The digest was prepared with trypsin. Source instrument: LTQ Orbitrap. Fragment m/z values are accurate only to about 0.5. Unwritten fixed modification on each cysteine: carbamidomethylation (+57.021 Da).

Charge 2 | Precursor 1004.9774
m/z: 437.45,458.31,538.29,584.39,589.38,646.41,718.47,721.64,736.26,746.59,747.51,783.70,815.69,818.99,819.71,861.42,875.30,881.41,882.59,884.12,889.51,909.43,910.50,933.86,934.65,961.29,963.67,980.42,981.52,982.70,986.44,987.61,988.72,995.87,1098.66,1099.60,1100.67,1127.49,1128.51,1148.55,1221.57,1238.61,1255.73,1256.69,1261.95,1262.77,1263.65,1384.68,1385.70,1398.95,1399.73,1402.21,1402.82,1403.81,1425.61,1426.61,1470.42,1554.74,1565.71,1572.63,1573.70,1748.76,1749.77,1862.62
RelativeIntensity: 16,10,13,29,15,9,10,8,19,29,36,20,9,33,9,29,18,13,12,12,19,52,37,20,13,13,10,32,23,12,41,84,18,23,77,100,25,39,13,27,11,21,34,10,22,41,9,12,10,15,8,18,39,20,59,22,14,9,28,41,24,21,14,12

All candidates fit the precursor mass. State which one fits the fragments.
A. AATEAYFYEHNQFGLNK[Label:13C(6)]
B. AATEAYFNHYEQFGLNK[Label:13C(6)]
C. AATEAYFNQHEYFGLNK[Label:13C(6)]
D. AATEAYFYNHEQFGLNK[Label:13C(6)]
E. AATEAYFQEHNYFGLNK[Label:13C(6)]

E, that is, AATEAYFQEHNYFGLNK[Label:13C(6)]. Matched b and y ions per candidate: 12 for A, 11 for B, 13 for C, 11 for D and 17 for E.

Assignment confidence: near certain
Fragment matches: y4 (437.45) | y5 (584.39) | y6 (747.51) | y7 (861.42) | y9 (1127.49) | y10 (1255.73) | y11 (1402.82) | y12 (1565.71) | y12++ (783.70) | y13++ (818.99) | b10 (1148.55) | b11 (1262.77) | b12 (1425.61) | b13 (1572.63) | y10-NH3 (1238.61) | y11-H2O (1384.68) | y14-NH3 (1748.76) | b6-H2O (589.38) | b7-H2O (736.26) | b13-H2O (1554.74) | precursor-H2O++ (995.87) | y9 M+1 (1128.51) | y10 M+1 (1256.69) | b11 M+1 (1263.65) | y11-H2O M+1 (1385.70) | y11 M+1 (1403.81) | b12 M+1 (1426.61) | b13 M+1 (1573.70) | y14-NH3 M+1 (1749.77)